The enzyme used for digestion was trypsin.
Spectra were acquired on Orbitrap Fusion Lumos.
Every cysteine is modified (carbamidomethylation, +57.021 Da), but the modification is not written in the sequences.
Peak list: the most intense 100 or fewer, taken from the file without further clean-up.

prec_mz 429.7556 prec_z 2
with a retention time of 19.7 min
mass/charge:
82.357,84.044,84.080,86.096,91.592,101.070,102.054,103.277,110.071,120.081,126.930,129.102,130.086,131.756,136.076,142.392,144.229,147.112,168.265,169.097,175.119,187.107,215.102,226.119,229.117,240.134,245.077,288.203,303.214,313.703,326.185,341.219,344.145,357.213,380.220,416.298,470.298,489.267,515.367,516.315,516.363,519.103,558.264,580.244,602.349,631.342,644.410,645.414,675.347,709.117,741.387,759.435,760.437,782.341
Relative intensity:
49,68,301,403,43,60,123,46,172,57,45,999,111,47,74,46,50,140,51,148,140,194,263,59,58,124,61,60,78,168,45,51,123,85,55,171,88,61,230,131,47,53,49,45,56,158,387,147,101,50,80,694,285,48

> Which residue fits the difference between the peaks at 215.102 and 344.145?
The spacing of 129.043 matches glutamate (E), whose residue mass is 129.043.

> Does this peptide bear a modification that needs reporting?
No, there is none to report.

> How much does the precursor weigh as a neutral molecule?
Computed: 857.497 Da. Method: (m/z − 1.00728) × 2.

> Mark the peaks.
y1 +K: 147.112
y2 +R: 303.214
y3 +I: 416.298
y4 +V: 515.367
y5 +E: 644.410
y6 +D: 759.435
y6++: 380.220
b2 +VD: 215.102
b3 +E: 344.145
y1-H2O: 129.102
y1-NH3: 130.086
y5-H2O++: 313.703
a2: 187.107
internal-EV: 229.117
internal-DE: 245.077
immonium E-H2O: 84.044
immonium K-NH3: 84.080
immonium L/I: 86.096
immonium E: 102.054
y5 isotope: 645.414
y6 isotope: 760.437

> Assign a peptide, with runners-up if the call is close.
* VDEVIRK 0.99

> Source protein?
Imidazolonepropionase (hutI, A0A2D3L8A2), residues 134 to 140.